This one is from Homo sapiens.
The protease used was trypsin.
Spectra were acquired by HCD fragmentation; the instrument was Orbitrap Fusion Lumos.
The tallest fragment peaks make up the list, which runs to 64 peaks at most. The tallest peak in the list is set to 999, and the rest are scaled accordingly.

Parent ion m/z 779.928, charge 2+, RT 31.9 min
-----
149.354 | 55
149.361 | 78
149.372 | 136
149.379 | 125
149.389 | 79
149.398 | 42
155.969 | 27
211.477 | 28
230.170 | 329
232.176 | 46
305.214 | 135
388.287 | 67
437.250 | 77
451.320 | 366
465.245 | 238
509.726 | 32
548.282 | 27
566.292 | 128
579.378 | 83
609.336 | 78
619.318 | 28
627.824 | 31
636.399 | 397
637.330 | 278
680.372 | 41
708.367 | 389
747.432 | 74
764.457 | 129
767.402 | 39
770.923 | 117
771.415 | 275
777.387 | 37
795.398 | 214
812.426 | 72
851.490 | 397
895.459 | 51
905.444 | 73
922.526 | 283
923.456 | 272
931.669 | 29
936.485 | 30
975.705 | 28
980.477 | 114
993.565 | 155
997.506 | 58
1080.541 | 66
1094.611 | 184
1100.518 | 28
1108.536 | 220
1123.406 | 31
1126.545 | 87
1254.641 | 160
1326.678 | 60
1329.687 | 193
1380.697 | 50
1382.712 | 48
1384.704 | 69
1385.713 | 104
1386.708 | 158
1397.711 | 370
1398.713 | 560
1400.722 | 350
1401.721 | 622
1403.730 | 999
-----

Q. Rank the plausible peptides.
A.
  [TMTpro]-C[Carbamidomethyl]TAASQGQK[TMTpro]: 99%

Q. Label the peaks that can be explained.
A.
- tag ion, 305.21
- a1, 437.25
- y1, 451.32
- b1, 465.25
- b2-18, 548.28
- b2, 566.29
- y2, 579.38
- a3, 609.34
- b3-18, 619.32
- y3, 636.40
- b3, 637.33
- a4, 680.37
- b4, 708.37
- y4-17, 747.43
- y4, 764.46
- a5, 767.40
- precursor-18^2+, 770.92
- precursor-17^2+, 771.42
- b5-18, 777.39
- b5, 795.40
- y5, 851.49
- a6, 895.46
- b6-18, 905.44
- y6, 922.53
- b6, 923.46
- b7, 980.48
- y7, 993.57
- a8, 1080.54
- y8, 1094.61
- b8, 1108.54

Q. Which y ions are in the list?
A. y1, y2, y3, y4, y5, y6, y7 and y8.